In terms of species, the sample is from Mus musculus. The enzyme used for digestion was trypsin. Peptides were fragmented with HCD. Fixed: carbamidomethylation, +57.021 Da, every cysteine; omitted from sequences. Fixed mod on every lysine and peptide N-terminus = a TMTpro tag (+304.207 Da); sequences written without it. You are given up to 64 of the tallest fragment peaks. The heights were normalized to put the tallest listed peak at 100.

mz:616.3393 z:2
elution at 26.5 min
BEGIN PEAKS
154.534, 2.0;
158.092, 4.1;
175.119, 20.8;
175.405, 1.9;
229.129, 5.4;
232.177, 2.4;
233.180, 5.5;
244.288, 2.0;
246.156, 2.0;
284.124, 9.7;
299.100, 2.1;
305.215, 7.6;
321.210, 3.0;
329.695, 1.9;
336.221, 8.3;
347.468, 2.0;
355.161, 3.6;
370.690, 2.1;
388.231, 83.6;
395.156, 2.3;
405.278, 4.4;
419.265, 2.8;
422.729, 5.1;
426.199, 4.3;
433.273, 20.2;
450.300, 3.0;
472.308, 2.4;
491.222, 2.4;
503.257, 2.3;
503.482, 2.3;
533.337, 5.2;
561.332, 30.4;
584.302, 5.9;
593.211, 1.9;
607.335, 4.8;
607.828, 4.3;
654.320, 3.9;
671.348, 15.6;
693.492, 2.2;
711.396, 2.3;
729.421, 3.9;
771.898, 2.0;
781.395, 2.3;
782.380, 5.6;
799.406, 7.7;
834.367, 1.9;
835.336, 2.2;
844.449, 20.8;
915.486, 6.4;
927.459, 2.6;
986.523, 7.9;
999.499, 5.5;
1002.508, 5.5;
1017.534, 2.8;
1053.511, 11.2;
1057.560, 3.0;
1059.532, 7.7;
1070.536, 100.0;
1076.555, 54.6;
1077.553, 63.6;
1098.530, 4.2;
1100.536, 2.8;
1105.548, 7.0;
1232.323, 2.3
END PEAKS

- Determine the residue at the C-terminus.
  Arginine (R).

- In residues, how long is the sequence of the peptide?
  The peptide is 9 residues long.

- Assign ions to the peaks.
  y1 +R	175.12
y2 +A	246.16
y4 +AA	388.23
y5 +D	503.26
y7 +PA	671.35
y8 +Q	799.41
b1 +Q	433.27
b2 +Q	561.33
b4 +PA	729.42
b5 +D	844.45
b6 +A	915.49
b7 +A	986.52
b8 +A	1057.56
y1-NH3	158.09
y2-NH3	229.13
y7-NH3	654.32
y8-H2O	781.40
y8-NH3	782.38
a1	405.28
a2	533.34
parent-H2O++	607.34
parent-NH3++	607.83
internal PAD	284.12
internal PADA	355.16
internal PADAA	426.20
cleaved tag	305.22

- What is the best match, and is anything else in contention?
  1. QQPADAAAR	99%

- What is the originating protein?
  EMILIN-1 (Emilin1, Q99K41), residues 224 to 232.